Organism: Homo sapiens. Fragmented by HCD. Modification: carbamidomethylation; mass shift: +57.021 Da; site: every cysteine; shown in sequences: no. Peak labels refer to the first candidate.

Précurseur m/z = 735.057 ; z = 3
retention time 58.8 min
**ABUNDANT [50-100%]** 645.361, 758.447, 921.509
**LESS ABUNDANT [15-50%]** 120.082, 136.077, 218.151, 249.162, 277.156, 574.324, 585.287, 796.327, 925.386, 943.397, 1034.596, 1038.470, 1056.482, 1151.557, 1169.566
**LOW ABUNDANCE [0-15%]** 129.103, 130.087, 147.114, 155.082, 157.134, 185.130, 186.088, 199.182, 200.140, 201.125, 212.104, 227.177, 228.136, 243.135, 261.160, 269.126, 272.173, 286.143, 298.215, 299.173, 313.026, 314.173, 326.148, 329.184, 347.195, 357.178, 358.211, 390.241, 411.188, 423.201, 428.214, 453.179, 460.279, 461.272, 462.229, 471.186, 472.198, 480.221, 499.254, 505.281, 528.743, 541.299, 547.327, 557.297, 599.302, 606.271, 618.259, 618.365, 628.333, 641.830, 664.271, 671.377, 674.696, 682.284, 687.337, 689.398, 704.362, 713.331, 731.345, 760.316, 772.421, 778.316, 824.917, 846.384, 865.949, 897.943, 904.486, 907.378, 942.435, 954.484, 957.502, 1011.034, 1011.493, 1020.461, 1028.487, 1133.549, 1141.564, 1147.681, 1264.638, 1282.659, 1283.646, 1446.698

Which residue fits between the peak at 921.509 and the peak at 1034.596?
The difference is 113.087, which corresponds to leucine or isoleucine (L/I), residue mass 113.084.

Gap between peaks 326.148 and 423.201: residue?
The interval measures 97.053 and matches proline (P), residue mass 97.053.

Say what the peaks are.
  147.114 y1
  218.151 y2
  347.195 y3
  460.279 y4
  574.324 y5
  645.361 y6
  758.447 y7
  921.509 y8
  1034.596 y9
  1147.681 y10
  212.104 b3
  269.126 b4
  326.148 b5
  423.201 b6
  480.221 b7
  796.327 b11
  943.397 b12
  1056.482 b13
  1169.566 b14
  1282.659 b15
  129.103 y1-H2O
  130.087 y1-NH3
  200.140 y2-H2O
  201.125 y2-NH3
  329.184 y3-H2O
  557.297 y5-NH3
  628.333 y6-NH3
  904.486 y8-NH3
  606.271 b9-H2O
  778.316 b11-H2O
  925.386 b12-H2O
  1038.470 b13-H2O
  1151.557 b14-H2O
  1264.638 b15-H2O
  1028.487 a13
  1141.564 a14
  155.082 GP internal
  157.134 LA-CO internal
  185.130 LA internal
  186.088 AN internal
  199.182 LL-CO internal
  227.177 LL internal
  228.136 NL internal
  243.135 LE internal
  249.162 IY-CO internal
  261.160 FL internal
  277.156 IY internal
  299.173 LAN internal
  314.173 LEA internal
  357.178 NLE internal
  390.241 LIY internal
  428.214 ANLE internal
  471.186 PGGSGD internal
  120.082 immonium F
  136.077 immonium Y

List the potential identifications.
GGPGGPGGSGDFLLIYLANLEAK (confident, 99%)

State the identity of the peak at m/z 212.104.
For m/z 212.104, the assignment is b3: the first 3 residues (GGP), charge 1+.

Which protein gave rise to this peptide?
E3 ubiquitin-protein ligase CBL-C (CBLC, Q9ULV8), residues 68 to 90.